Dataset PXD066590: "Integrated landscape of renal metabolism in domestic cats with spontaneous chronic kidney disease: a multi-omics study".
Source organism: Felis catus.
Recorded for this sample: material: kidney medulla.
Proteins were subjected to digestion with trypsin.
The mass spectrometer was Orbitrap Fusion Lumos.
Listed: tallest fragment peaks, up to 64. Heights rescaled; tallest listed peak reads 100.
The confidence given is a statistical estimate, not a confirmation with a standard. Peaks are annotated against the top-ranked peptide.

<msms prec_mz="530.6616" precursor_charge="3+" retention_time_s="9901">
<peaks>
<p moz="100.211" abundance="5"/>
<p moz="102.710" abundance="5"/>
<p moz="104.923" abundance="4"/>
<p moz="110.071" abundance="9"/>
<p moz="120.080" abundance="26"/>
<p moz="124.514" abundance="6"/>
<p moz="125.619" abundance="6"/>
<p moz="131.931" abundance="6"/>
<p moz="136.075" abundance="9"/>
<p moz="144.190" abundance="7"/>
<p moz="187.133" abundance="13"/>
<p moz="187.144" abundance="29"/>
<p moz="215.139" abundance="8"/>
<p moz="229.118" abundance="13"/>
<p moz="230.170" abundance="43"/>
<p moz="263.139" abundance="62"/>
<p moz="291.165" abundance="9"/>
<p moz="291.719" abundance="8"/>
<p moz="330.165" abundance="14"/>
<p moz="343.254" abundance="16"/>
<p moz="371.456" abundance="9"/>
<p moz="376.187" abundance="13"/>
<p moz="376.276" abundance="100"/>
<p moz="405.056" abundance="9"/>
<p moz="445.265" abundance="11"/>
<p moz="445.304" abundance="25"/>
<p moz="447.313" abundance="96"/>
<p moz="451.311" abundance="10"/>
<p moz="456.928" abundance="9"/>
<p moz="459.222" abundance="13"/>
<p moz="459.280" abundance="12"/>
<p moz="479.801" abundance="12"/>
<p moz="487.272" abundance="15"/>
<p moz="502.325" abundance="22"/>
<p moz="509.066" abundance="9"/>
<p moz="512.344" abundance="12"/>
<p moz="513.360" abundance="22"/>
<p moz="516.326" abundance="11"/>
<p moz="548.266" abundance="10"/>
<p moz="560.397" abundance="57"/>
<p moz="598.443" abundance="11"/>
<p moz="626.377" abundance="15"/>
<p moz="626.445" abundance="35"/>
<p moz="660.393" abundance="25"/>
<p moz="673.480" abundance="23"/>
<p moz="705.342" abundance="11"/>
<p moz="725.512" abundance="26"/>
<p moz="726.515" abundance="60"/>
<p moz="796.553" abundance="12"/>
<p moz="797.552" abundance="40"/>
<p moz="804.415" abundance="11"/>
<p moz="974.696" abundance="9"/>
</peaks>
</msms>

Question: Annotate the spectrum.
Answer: [(376.276, "y1"), (447.313, "y2"), (560.397, "y3"), (673.480, "y4"), (215.139, "b2"), (330.165, "b3"), (705.342, "b6"), (804.415, "b7"), (459.222, "b4-H2O"), (187.144, "a2"), (376.187, "internal LDF"), (120.080, "imm(F)"), (230.170, "whole tag")]

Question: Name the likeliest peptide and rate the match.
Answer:
#1 TLDFIDVLLLAK(tmt) (99%)

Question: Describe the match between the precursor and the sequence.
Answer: By calculation the m/z is 530.6620, which means an error of -0.8 ppm.

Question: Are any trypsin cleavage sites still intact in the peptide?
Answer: No missed sites.

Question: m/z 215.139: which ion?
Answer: The ion b2 accounts for m/z 215.139: the first 2 residues (TL), charge 1+.

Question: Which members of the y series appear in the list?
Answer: y1, y2, y3 and y4.